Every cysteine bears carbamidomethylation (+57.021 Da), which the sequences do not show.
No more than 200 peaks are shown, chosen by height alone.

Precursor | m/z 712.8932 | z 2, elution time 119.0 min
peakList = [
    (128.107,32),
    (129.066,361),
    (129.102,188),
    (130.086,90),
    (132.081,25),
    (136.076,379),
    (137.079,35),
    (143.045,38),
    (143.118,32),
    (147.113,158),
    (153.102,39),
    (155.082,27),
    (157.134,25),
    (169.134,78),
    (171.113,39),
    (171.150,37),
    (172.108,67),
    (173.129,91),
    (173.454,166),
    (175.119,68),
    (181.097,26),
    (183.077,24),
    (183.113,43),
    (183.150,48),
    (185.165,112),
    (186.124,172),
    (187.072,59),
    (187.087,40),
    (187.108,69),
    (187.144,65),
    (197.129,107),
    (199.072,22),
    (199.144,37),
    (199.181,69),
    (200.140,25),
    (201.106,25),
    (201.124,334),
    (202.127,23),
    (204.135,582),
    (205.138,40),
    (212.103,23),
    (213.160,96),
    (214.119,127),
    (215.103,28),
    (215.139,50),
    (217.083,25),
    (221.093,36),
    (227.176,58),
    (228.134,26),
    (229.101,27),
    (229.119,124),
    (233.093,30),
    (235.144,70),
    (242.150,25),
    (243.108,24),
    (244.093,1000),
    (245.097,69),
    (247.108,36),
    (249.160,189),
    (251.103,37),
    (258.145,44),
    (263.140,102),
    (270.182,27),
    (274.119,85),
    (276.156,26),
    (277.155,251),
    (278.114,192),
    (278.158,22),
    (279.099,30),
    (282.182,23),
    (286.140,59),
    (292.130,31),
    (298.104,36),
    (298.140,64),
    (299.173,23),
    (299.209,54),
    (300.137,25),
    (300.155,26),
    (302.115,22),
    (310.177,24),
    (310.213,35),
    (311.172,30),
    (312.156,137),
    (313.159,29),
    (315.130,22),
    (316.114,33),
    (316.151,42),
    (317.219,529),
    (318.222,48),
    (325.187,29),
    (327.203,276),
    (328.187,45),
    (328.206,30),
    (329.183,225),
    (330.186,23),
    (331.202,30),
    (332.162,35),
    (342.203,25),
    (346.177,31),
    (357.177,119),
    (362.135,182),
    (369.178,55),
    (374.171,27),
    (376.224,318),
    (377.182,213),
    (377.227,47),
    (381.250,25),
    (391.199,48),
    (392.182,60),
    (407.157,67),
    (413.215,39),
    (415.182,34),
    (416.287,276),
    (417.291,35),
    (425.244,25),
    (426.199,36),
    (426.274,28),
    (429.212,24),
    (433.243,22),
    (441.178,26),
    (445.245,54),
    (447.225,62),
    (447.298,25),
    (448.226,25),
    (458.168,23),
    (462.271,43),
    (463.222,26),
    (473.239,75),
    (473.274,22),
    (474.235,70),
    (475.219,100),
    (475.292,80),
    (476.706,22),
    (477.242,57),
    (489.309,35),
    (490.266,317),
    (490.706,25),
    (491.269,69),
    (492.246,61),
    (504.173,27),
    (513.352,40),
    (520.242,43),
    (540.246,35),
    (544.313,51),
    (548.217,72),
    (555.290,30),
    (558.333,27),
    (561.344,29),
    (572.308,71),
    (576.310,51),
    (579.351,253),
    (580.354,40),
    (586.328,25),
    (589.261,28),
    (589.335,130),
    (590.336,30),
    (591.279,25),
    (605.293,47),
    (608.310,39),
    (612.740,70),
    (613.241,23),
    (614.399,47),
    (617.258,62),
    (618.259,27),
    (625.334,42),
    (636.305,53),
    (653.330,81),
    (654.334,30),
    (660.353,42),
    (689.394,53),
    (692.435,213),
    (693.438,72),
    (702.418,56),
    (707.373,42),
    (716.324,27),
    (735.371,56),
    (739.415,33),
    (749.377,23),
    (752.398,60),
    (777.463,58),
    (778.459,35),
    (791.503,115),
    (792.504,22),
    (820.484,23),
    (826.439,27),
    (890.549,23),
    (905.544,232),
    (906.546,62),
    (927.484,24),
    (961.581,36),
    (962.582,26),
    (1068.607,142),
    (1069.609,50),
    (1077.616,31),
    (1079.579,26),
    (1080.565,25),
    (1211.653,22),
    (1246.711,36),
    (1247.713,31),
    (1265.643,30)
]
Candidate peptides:
1) GADLYNVLYVIGK [0.99]
Modifications: none; Theoretical neutral mass: 1423.7711 Da; Error: +0.5 ppm; Intensity explained: 50%; Bonds covered: 11 of 12; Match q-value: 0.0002; Species: Fusobacterium nucleatum; Neutral mass: 1423.772 Da; Residues whose order the peaks leave open: G1-A2
Annotated peaks: 129.066 is b2, 129.102 is y1-H2O, 130.086 is y1-NH3, 136.076 is Y immonium, 137.079 is Y immonium isotope, 147.113 is y1, 186.124 is y2-H2O, 187.108 is y2-NH3, 204.135 is y2, 205.138 is y2 isotope, 244.093 is b3, 245.097 is b3 isotope, 270.182 is internal VIG, 299.209 is y3-H2O, 300.155 is internal ADL, 317.219 is y3, 318.222 is y3 isotope, 327.203 is internal NVL, 328.206 is internal NVL isotope, 329.183 is a4, 330.186 is a4 isotope, 357.177 is b4, 376.224 is internal VLY, 377.182 is internal YNV, 377.227 is internal VLY isotope, 391.199 is internal LYN, 392.182 is internal DLY, 416.287 is y4, 417.291 is y4 isotope, 433.243 is internal YVIG, 463.222 is internal ADLY, 475.292 is internal VLYV, 489.309 is internal LYVI, 490.266 is internal LYNV, 491.269 is internal LYNV isotope, 492.246 is a5, 520.242 is b5, 579.351 is y5, 580.354 is y5 isotope, 617.258 is b6-NH3, 618.259 is b6-NH3 isotope, 692.435 is y6, 693.438 is y6 isotope, 716.324 is b7-NH3, 791.503 is y7, 792.504 is y7 isotope, 905.544 is y8, 906.546 is y8 isotope, 1068.607 is y9, 1069.609 is y9 isotope

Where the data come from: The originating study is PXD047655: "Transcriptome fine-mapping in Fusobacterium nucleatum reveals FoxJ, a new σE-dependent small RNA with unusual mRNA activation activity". Species of origin: Fusobacterium nucleatum subsp. nucleatum ATCC 23726. Recorded for this sample: strain: ATCC 23726; material: cells; genome: NZ_CP028109.1. The peptides result from digestion with trypsin. The instrument was Orbitrap Fusion, and the fragmentation method was HCD.